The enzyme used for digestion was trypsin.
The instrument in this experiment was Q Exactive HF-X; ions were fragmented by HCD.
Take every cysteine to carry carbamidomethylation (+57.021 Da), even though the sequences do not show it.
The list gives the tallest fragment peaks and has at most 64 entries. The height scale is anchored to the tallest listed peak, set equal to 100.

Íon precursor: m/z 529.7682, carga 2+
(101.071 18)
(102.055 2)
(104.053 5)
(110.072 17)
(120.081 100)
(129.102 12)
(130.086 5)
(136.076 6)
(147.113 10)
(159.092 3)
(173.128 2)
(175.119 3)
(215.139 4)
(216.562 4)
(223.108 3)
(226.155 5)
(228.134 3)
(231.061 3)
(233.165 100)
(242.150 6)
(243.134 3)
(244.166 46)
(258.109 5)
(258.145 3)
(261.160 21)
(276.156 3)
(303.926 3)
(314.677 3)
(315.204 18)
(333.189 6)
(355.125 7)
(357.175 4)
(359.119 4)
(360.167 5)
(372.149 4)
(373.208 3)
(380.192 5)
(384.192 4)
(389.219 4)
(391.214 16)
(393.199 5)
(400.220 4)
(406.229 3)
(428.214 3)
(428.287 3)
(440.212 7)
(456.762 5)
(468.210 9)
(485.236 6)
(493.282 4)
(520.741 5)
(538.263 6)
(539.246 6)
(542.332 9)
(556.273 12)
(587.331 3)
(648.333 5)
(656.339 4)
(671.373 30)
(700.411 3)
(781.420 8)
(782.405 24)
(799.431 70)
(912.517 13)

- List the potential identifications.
  DDQLKVHGF (0.99)

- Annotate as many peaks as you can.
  [(120.081, "imm. F"), (101.071, "imm. Q"), (110.072, "imm. H"), (360.167, "y3"), (359.119, "b3"), (700.411, "y6"), (406.229, "y7-NH3++"), (587.331, "y5"), (231.061, "b2"), (223.108, "y2")]

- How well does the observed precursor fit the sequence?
  The calculated value is m/z 529.7669, and the resulting error is +2.4 ppm.

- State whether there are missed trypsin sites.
  missed=1; after K5.

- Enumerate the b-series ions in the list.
  b2 and b3.